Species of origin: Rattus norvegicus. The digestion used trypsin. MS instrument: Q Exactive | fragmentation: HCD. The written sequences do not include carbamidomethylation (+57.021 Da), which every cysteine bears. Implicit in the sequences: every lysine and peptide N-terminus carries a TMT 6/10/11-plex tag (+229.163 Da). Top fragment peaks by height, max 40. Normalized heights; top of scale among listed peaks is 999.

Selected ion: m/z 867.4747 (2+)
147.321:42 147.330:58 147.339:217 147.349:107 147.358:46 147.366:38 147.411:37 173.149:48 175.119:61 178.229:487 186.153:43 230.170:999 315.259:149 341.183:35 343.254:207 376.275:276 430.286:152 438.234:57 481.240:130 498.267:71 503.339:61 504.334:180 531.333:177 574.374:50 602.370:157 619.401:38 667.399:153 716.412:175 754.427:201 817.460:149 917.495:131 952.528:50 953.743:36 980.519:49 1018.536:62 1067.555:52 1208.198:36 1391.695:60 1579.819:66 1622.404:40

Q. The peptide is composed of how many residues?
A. Peptide length = 11 residues.

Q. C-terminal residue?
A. Lysine, written K.

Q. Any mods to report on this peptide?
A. No reportable modification.

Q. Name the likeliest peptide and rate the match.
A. {"LSTANTYSYQK": "99%"}

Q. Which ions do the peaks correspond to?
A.
whole tag 230.170
a1+ 315.259
b1+ 343.254
y1+ 376.275
b2+ 430.286
a3+ 503.339
y2+ 504.334
b3+ 531.333
a4+ 574.374
b4+ 602.370
y3+ 667.399
b5+ 716.412
y4+ 754.427
b6+ 817.460
y5+ 917.495
a7+ 952.528
b7+ 980.519
y6+ 1018.536
b8+ 1067.555
y10+ 1391.695

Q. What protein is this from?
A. JmjC domain-containing protein 8 (Jmjd8, Q6AY40), residues 102 to 112 (other genes whose proteins hold it: 1).